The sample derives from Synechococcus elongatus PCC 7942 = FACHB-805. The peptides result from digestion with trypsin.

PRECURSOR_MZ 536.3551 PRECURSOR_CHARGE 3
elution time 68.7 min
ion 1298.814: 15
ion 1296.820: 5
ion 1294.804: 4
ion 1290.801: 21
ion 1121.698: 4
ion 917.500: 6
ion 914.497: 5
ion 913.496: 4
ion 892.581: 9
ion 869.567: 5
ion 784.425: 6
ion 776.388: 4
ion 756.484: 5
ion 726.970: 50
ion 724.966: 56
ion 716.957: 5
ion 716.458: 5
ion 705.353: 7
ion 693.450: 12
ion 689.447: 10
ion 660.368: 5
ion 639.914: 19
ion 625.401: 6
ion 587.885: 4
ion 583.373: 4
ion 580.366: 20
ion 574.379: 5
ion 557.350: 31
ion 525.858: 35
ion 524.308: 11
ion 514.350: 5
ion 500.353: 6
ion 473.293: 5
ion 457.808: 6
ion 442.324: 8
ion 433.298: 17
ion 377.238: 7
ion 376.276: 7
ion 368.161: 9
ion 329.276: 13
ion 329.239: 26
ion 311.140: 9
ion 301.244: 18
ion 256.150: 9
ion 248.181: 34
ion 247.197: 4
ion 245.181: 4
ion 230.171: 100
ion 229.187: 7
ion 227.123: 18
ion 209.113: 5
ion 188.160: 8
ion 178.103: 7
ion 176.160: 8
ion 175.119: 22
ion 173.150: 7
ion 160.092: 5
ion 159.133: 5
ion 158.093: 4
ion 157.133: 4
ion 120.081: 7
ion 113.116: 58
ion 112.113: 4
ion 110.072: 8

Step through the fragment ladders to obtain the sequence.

In neutral form, the 3+ precursor at m/z 536.3551 has a mass of 1606.043 Da.

y series (read from the C-terminus; start 19.018, water plus a proton):
y1 376.276: +357.258 = K(+229.16)
y2 433.298: +57.022 = G
y3 580.366: +147.068 = F
y4 693.450: +113.084 = L/I
Between the last y ion and the whole peptide (MH+): 913.60 = a stretch of undetermined residues

b-ion series, N-terminus onward, starting at 1.007 (a proton):
b1 329.239: +328.232 = V with the terminal +229.16
b2 442.324: +113.085 = L/I
b3 557.350: +115.026 = D

Given the precursor mass, the b ion at 557.350 and the y ion at 693.450 break bonds that are 357.26 apart: K(+229.16)

So the match is [+229.1629]-VLDK[+229.1629]LFGK[+229.1629], and its mass works out to 1606.043 Da. Caveat: nothing in these steps tells L from I.

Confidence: 99%
What each peak is: 120.081: Imm-F, 230.171: intact tag, 301.244: a1, 329.239: b1, 376.276: y1, 433.298: y2, 442.324: b2, 457.808: b4^2+, 514.350: b5^2+, 525.858: y5^2+, 557.350: b3, 580.366: y3, 583.373: y6^2+, 587.885: b6^2+, 639.914: y7^2+, 693.450: y4